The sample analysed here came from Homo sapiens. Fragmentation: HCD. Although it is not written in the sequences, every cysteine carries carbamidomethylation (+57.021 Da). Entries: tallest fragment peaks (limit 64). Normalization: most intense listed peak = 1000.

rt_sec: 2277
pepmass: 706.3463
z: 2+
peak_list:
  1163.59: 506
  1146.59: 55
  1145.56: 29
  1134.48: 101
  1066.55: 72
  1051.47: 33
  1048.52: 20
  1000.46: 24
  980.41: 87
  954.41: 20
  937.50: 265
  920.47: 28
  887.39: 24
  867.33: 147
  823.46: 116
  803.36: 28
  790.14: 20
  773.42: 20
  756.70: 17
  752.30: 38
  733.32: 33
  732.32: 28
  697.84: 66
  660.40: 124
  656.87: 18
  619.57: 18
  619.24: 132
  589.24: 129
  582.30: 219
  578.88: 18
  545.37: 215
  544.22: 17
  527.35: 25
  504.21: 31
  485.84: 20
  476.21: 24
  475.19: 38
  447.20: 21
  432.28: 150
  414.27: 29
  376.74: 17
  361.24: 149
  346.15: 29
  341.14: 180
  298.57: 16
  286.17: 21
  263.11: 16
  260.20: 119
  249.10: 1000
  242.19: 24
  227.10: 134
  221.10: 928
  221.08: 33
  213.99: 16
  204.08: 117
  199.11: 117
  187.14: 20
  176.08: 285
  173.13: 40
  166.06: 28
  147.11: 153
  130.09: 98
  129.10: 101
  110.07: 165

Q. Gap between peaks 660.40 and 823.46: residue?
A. The gap amounts to 163.06; the matching residue is tyrosine (Y) at residue mass 163.06.

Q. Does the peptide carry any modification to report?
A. Yes (cyclisation to pyroglutamate on the N-terminus).

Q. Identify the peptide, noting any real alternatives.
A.
  (-17.03)-QHPENYDLATLK, probability 99%

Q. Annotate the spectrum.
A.
ion	m/z
b2	249.10
a2	221.10
y10	1163.59
y8	937.50
y10++	582.30
y5	545.37
int(PEN)	341.14
immonium H	110.07
y1	147.11
y4	432.28
y3	361.24
b7	867.33
int(PE)	227.10
int(PENYD)	619.24
b5	589.24
y6	660.40
y2	260.20
int(PE-CO)	199.11
y7	823.46
y1-H2O	129.10
b10-H2O	1134.48
y1-NH3	130.09
b8	980.41
y9	1066.55
prec-NH3++	697.84
b6	752.30
b4	475.19
int(PENY)	504.21
b3	346.15
y4-H2O	414.27
int(PENYDL)	732.32
y8-NH3	920.47
y5-H2O	527.35
y2-H2O	242.19
int(LAT)	286.17
a4	447.20

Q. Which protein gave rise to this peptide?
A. General transcription factor II-I repeat domain-containing protein 2A (GTF2IRD2, Q86UP8), residues 155 to 166; the same sequence is also encoded elsewhere (other genes: 1).

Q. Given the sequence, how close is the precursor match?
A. Expected m/z 706.3462; deviation +0.1 ppm.